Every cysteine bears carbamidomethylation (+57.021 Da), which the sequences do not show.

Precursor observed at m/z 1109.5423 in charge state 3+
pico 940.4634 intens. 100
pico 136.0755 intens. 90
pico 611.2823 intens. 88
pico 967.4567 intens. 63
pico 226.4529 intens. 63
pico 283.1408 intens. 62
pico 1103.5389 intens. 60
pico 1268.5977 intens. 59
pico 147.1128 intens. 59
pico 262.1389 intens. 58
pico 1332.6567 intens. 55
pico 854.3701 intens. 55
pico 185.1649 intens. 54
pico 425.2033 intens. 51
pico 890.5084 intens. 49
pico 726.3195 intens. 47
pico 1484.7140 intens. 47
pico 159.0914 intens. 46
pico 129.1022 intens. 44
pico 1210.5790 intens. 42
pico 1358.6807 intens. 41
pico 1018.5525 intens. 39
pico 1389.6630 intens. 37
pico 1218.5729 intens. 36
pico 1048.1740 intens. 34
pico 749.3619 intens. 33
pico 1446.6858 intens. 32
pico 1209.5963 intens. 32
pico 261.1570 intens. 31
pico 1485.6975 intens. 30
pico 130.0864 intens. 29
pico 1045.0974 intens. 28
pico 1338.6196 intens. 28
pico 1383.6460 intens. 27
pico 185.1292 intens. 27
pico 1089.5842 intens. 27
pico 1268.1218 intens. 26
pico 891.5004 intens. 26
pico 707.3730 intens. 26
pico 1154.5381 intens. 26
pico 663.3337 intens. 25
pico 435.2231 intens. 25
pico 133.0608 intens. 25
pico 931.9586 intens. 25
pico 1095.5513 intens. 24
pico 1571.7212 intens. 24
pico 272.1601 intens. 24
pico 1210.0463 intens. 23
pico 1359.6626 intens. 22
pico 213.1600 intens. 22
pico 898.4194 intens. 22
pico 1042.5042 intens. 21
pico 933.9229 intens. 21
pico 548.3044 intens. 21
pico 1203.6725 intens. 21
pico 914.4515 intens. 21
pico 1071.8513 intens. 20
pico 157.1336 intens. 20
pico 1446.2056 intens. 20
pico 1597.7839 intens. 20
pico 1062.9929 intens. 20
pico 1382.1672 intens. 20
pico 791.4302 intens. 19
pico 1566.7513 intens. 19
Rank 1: LASYLDKVQALEEANNDLENKIQDWYDK selected as M+1
Confidence: 0.75
Alternatives: LASYLDKVQALEEANN(deam)DLENKIQDWYDK - 0.10
The extra dalton could be deamidation or an isotope peak.
From protein: Keratin, type I cytoskeletal 9 (KRT9, P35527)
Location: 164-191
Species: Homo sapiens
Fragment matches for the leading candidate:
m/z 129.1022: y1-18
m/z 130.0864: y1-17
m/z 136.0755: imm Y
m/z 147.1128: y1
m/z 157.1336: a2
m/z 159.0914: imm W
m/z 185.1292: b2
m/z 262.1389: y2
m/z 272.1601: b3
m/z 425.2033: y3
m/z 435.2231: b4
m/z 548.3044: b5
m/z 611.2823: y4
m/z 663.3337: b6
m/z 726.3195: y5
m/z 791.4302: b7
m/z 854.3701: y6
m/z 890.5084: b8
m/z 967.4567: y7
m/z 1018.5525: b9
m/z 1089.5842: b10
m/z 1095.5513: y8
m/z 1103.5389: p-17^3
m/z 1154.5381: y19^2
m/z 1209.5963: y9
m/z 1210.0463: y20-17^2
m/z 1218.5729: y20^2
m/z 1268.1218: y21^2
m/z 1338.6196: y10
m/z 1389.6630: y23^2
m/z 1446.2056: y24^2
m/z 1566.7513: y12
m/z 1597.7839: y27-18^2

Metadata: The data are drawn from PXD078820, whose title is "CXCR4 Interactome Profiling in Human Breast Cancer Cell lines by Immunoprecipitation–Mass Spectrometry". Species sampled: Homo sapiens. The sample: material: breast cancer cells; treatment: IgG control immunoprecipitation. Peptides were produced with trypsin as the protease. Fragment spectra were generated by HCD and measured on Q Exactive HF.